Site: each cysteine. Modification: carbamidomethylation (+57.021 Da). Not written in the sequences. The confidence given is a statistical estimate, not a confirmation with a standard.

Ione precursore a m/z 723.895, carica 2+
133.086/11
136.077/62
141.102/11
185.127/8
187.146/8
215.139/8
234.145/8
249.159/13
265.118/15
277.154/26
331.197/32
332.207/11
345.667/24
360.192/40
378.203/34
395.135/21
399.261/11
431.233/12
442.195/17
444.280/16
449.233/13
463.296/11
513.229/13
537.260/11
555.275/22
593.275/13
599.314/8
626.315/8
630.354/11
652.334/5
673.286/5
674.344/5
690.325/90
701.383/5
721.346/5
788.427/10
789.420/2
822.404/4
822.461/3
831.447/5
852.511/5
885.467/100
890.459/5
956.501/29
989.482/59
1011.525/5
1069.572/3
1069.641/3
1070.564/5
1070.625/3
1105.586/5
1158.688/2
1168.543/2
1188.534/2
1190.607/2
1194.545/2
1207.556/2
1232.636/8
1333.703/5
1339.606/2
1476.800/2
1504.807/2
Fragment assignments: y2 +SK (234.145) | y3 +P (331.197) | y4 +L (444.280) | y6 +GE (630.354) | y7 +A (701.383) | y8 +S (788.427) | y9 +P (885.467) | y10 +A (956.501) | y11 +L (1069.572) | y12 +Y (1232.636) | y13 +T (1333.703) | b2 +IT (215.139) | b3 +Y (378.203) | b3-H2O (360.192) | a2 (187.146) | int(LA) (185.127) | int(YL-CO) (249.159) | int(TY) (265.118) | int(YL) (277.154) | int(PSAGE) (442.195) | int(PSAGEL) (555.275) | imm Y (136.077)
Putative IDs:
* ITYLAPSAGELPSK [near certain]
Share of listed intensity explained: 54%
Bond coverage: 11 of 13
Source protein: Protein CLP1 homolog (LOC101492204, A0A1S3E4H1)
Residues: 414-427
Protein's organism: Cicer arietinum
Measured neutral mass: 1445.775 Da

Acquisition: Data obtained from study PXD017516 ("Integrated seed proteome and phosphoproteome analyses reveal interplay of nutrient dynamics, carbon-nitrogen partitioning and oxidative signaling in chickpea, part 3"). The origin of the sample is Cicer arietinum. The proteins underwent trypsin digestion. Which instrument? TripleTOF 6600.